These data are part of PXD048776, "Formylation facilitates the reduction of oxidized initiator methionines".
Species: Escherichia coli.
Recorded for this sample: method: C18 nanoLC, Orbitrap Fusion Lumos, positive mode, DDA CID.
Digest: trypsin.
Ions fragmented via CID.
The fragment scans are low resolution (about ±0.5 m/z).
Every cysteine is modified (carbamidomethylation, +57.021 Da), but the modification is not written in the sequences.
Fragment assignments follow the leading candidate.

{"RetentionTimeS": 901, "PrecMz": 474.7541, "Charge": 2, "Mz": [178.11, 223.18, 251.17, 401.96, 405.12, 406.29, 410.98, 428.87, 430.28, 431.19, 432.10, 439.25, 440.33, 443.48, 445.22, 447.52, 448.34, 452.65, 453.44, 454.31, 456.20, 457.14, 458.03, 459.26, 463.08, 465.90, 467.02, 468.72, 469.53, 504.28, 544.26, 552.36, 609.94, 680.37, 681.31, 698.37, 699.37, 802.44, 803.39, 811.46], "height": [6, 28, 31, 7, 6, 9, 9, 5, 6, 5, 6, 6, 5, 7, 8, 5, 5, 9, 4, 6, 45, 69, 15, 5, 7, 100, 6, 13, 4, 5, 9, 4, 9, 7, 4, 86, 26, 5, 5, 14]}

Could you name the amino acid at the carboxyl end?
Lysine, i.e. K.

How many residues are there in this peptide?
It has 9 residues.

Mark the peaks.
223.18 -> a2, 251.17 -> b2, 405.12 -> y4, 406.29 -> y8++, 445.22 -> b4, 465.90 -> parent-H2O++, 504.28 -> y5, 544.26 -> b5, 680.37 -> y7-H2O, 698.37 -> y7, 699.37 -> y7 13C, 802.44 -> b8, 811.46 -> y8

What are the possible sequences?
HIGHVGSNK (firm, 99%)

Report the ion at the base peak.
The signal at m/z 465.90 corresponds to parent-H2O++, namely the whole peptide after loss of water.